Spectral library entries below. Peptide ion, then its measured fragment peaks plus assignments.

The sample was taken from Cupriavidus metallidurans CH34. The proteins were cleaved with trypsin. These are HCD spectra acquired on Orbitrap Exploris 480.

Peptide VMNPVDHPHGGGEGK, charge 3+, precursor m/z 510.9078
155.118;100, 169.133;19 int(PV-CO), 175.118;9, 183.113;3, 184.108;5 int(NP-CO),
186.123;8 y2-H2O, 187.072;3 int(GE), 187.108;3 y2-NH3, 190.097;3, 195.077;3,
197.128;7 int(PV), 201.069;7, 203.121;100 a2, 204.135;27 y2, 207.112;16,
212.102;6 int(NP), 214.089;4, 225.098;8 int(DH-CO), 229.064;4, 231.116;31 b2,
235.116;11, 246.091;17 int(MN), 252.134;4, 253.092;9 int(DH), 277.118;3,
293.160;4, 294.143;7, 311.172;6 int(NPV), 312.154;17 int(PVD), 315.167;3 y3-H2O,
321.155;4 y7^2, 345.158;5 b3, 352.163;4 int(VDH), 354.168;3, 360.675;3 y8-H2O^2,
369.679;9 y8^2, 380.157;7, 390.193;4 y4, 392.144;3, 396.192;9 y12^3,
399.856;3, 408.848;6, 421.219;12, 422.854;5, 426.198;5 int(NPVD),
429.208;6 y5-H2O, 429.701;3 y9-NH3^2, 438.216;5, 438.710;3, 447.223;5 y5,
449.215;10 int(PVDH), 478.214;4, 486.229;3 y6-H2O, 487.206;3 int(DHPH), 492.217;3,
495.720;10 y10^2, 504.241;29 y6, 518.233;3, 520.731;3, 535.225;8 int(PHGGGE),
536.245;5 y11-H2O^2, 545.255;10 y11^2, 546.251;4, 550.249;6, 563.258;4,
564.252;3, 575.771;3, 584.776;10 y12-H2O^2, 592.248;5, 593.783;53 y12^2,
610.259;5, 616.342;3, 623.291;4 y7-H2O, 633.286;4, 633.784;5,
637.347;3, 641.300;21 y7, 642.789;3, 650.806;9 y13^2, 651.298;13,
683.329;4 int(PVDHPH), 702.330;3, 717.389;9, 720.342;12 y8-H2O, 738.182;3,
738.351;64 y8, 770.416;4, 787.314;3, 788.428;18, 857.403;6 y9-H2O,
875.408;11 y9, 955.423;4, 972.430;4 y10-H2O, 983.428;7, 990.437;21 y10,
1058.465;3, 1089.503;7 y11, 1099.485;3, 1186.567;7 y12, 1187.552;3
Reliability: 0.99

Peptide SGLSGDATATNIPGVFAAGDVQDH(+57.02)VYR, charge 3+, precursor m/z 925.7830
198.086;5 int(TN-H2O), 200.139;9 int(NI-CO), 201.123;9 int(LS), 207.114;7, 213.123;5,
213.160;6, 216.097;20 int(TN), 219.112;4 int(FA), 226.157;13, 228.134;6 int(NI),
232.140;12, 235.107;16, 240.133;6 b3-H2O, 254.150;26 int(PGV), 258.144;22 b3,
260.087;14 int(SGD), 269.125;8 int(ATN-H2O), 271.105;5, 287.135;9 int(ATN), 299.171;4,
327.167;7 b4-H2O, 329.182;7 int(TNI), 331.126;6 int(SGDA), 338.180;13 y2, 345.178;8 b4,
348.192;18, 370.173;5, 372.224;5, 373.171;4 int(LSGD), 373.224;9,
384.190;5 b5-H2O, 388.184;6 int(TATN), 400.220;4 int(ATNI), 401.217;9 int(PGVF), 402.208;4,
414.163;5, 432.172;4, 437.250;7 y3, 444.262;5, 447.258;8,
472.253;11 int(PGVFA), 473.272;5, 481.206;4, 484.236;4, 489.238;8,
499.214;11 b6-H2O, 517.219;6 b6, 543.294;5 int(PGVFAA), 554.292;4, 570.249;5 b7-H2O,
573.273;5 y9^2, 586.251;4, 588.265;4 b7, 608.788;5 y10^2, 609.298;6,
631.332;46 y4, 644.306;7 y11^2, 655.309;4, 671.301;8 b8-H2O, 689.306;4 b8,
715.339;6, 717.842;12 y12^2, 718.330;5, 719.342;5, 724.323;4,
742.349;5 b9-H2O, 746.363;11 y5, 747.346;4, 796.388;4, 831.389;4,
844.412;68 y15^2, 861.402;4 b10, 874.408;12 y6, 900.962;7 y16^2, 957.437;7 b11-H2O,
973.486;25 y7, 975.454;5 b11, 977.433;22, 1033.984;4, 1053.495;4,
1070.504;10 b12-H2O, 1088.509;21 b12, 1094.547;6 y20^2, 1106.478;7, 1145.534;50 y9,
1177.513;9, 1181.587;7, 1216.571;42 y10, 1287.607;36 y11, 1291.562;4,
1292.551;19, 1405.635;13, 1434.677;41 y12, 1436.647;12, 1534.759;5,
1590.767;8 y14, 1670.802;5 b19-NH3, 1687.825;100 b19, 1690.769;12, 1800.895;4 y16
Reliability: 0.90

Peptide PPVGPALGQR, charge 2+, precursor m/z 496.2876
110.071;3, 112.087;2 imm R-NH3, 116.070;1, 120.081;2, 126.055;12,
127.087;2 int(GP-CO), 129.102;1, 143.118;1, 155.081;2 int(GP), 158.092;2 y1-NH3,
167.118;6 a2, 169.098;1 int(PA), 169.133;53 int(PV-CO), 175.119;10 y1, 186.087;1 int(GQ),
195.112;9 b2, 197.128;19 int(PV), 226.118;3 int(GPA), 254.150;9 int(PVG), 294.181;6 b3,
311.207;2, 321.190;7 y6^2, 326.144;2, 339.203;1 int(GPAL), 343.172;2 y3-NH3,
349.700;4 y7^2, 351.202;6 b4, 360.198;7 y3, 399.236;1 y8^2, 404.227;5,
422.241;1 int(PVGPA), 447.761;26 y9^2, 456.255;1 y4-NH3, 473.283;5 y4, 487.277;1 p-H2O^2,
491.300;1 a6, 507.335;1, 519.291;2 b6, 522.275;1, 535.325;2 int(PVGPAL),
544.319;5 y5, 604.380;2 a7, 624.346;1 y6-NH3, 632.377;2 b7, 641.372;23 y6,
680.384;2, 681.368;5 y7-NH3, 698.394;100 y7, 780.437;1 y8-NH3, 797.462;45 y8,
807.446;3, 817.456;1 b9, 835.471;1, 876.510;1, 877.493;3 y9-NH3,
894.514;59 y9
Reliability: 0.99

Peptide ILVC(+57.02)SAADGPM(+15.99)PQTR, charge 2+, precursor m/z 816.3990
175.121;16 y1, 199.181;51 a2, 227.175;100 b2, 231.977;13, 501.278;43 y4,
574.241;21, 597.239;15, 609.303;15, 738.390;61 y7-CH4SO, 802.395;56 y7,
803.368;16, 808.377;14, 853.419;21 y8-CH4SO, 917.425;19 y8, 924.479;23,
988.453;26 y9, 995.488;25 y10-CH4SO, 1059.485;17 y10, 1082.521;32 y11-CH4SO, 1146.526;25 y11,
1147.547;18, 1211.682;16, 1242.548;43, 1341.666;21
Reliability: 0.95